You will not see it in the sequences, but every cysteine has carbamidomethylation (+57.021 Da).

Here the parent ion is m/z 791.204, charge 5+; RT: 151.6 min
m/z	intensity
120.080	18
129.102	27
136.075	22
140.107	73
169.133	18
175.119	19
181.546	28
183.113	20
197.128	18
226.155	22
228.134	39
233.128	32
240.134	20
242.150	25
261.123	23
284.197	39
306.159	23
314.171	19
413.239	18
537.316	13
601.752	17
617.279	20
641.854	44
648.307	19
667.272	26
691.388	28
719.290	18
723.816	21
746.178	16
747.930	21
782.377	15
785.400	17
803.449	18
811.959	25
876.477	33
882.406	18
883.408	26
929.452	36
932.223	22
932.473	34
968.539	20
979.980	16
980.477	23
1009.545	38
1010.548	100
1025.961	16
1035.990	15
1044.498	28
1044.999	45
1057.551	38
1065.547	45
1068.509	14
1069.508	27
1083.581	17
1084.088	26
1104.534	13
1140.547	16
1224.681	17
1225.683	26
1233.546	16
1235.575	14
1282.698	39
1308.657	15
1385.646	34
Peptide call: INPYMSSPCHIEMILTEK(+56.03)EQIVPKPEEEVAQKK
Est. probability: 40%
Observed mass: 3950.984 Da
Ions assigned: y11++ 641.85 | y11 1282.70 | b2 228.13 | y9 1057.55 | y15++ 876.48 | y12++ 691.39 | y1-H2O 129.10 | y18++ 13C 1084.09 | y14++ 811.96 | imm Y 136.08 | y13++ 747.93 | y16++ 968.54 | y14-NH3++ 803.45 | y18++ 1083.58

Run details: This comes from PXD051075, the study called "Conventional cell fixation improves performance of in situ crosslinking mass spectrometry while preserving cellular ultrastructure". Species in the dataset: Escherichia coli and Homo sapiens. Sample details: strain: A549; material: cells; treatment: 4% formaldehyde fixation; dose: 1 mM labeling reagent; time: 30 min labeling; medium: Ham's F-12K with 10% FBS. The protein sample was treated with trypsin for digestion. Spectra were recorded on Orbitrap Eclipse using HCD fragmentation.